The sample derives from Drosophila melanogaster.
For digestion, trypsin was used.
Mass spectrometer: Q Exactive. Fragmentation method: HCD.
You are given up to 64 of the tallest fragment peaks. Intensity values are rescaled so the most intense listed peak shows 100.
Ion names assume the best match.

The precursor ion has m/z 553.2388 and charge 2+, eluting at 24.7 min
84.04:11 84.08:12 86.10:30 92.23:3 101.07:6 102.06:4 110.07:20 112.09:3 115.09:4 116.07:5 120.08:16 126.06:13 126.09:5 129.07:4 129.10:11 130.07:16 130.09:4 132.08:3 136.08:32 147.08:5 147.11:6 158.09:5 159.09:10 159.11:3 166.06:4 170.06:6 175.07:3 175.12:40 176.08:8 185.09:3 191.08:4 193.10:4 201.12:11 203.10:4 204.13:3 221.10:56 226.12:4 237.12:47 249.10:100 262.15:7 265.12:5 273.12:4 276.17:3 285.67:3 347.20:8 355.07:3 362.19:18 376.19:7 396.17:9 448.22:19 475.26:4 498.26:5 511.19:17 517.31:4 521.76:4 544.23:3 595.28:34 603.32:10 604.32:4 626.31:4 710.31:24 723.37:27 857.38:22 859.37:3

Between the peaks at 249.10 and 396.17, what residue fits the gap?
Subtraction gives 147.07, which matches the residue mass of phenylalanine (F) (147.07).

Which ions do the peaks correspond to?
y1 +R = 175.12, y4 +GTD = 448.22, y5 +F = 595.28, y6 +D = 710.31, y7 +F = 857.38, b2 +(-17.03)-QH = 249.10, b3 +F = 396.17, b4 +D = 511.19, y1-NH3 = 158.09, y2-NH3 = 273.12, a1 = 84.04, a2 = 221.10, precursor-H2O^2+ = 544.23, immonium Q = 101.07, immonium H = 110.07, immonium R-NH3 = 112.09, immonium F = 120.08

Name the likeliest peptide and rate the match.
(-17.03)-QHFDFGTDR (99%)

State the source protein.
Apolipophorins (apolpp, Q9V496), residues 2005 to 2013.

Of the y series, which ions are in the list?
y1, y4, y5, y6 and y7.